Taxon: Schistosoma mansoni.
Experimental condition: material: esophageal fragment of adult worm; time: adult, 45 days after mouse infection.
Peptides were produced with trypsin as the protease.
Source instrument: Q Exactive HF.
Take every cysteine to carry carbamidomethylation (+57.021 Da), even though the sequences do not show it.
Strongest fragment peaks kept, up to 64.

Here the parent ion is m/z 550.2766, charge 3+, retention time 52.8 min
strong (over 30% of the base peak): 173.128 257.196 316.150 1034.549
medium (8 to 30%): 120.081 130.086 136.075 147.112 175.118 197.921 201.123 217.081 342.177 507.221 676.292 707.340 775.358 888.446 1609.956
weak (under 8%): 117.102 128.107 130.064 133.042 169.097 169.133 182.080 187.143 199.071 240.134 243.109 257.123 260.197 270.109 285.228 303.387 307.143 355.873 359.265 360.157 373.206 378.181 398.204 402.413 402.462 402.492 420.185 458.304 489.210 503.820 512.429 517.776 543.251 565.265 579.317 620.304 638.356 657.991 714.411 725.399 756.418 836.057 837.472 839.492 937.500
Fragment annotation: y1 +K = 147.112, y2 +C = 307.143, y3 +A = 378.181, y4 +E = 507.221, y5 +I = 620.304, y6 +S = 707.340, b3 +VNQ = 342.177, y1-NH3 = 130.086, y4-H2O = 489.210, C(cam) immonium = 133.042
Peptide matches:
1) VNQIGSLTESIEACK	90%
Molecular formula: C68H117N19O26S
Calculated mass: 1647.8138 Da
Precursor mass error: -3.5 ppm
Explained intensity: 13%
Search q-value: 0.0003
Precursor neutral mass: 1647.808 Da
Residues whose order the peaks leave open: V1-Q3, I4-E9